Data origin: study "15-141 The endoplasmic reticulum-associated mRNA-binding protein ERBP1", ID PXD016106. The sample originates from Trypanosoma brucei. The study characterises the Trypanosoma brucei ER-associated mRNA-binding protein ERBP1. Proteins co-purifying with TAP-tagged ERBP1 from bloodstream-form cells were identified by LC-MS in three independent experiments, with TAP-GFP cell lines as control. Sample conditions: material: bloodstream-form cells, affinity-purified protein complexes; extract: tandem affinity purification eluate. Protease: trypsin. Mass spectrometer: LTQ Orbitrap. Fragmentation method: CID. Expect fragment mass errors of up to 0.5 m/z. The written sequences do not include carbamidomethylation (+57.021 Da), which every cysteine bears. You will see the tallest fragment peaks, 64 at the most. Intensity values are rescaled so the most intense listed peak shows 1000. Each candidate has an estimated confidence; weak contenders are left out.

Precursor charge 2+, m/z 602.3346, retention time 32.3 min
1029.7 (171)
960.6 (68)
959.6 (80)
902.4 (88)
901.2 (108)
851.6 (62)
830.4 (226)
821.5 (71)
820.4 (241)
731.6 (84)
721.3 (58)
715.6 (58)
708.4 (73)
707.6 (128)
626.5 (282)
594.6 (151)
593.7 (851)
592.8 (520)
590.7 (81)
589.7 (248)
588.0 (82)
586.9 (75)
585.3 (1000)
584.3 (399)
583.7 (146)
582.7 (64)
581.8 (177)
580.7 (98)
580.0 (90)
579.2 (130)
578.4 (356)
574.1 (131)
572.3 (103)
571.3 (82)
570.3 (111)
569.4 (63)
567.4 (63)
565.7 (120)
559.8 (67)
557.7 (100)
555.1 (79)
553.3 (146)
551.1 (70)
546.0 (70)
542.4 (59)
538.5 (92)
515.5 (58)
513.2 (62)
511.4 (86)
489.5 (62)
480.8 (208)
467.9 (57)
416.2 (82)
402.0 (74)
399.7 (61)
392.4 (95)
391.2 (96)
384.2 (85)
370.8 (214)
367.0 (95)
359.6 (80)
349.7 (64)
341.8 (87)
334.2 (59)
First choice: VQRLEGFAQR 0.99
Precursor mass error: +2.2 ppm
Bond coverage: 5 of 9
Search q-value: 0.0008
Source protein: DUF4201 domain-containing protein (Tb11.02.0210, Q386P9)
Residues: 84-93
Taxon: Trypanosoma brucei
Order taken from the database: V1-R3, G6-F7, A8-Q9
Peak labels: b3 384.2, y5 578.4, prec-H2O^2+ 593.7, b5 626.5, y6 707.6, y6 iso1 708.4, y7 820.4, y7 iso1 821.5, b7 830.4, y8-NH3 959.6, b9 1029.7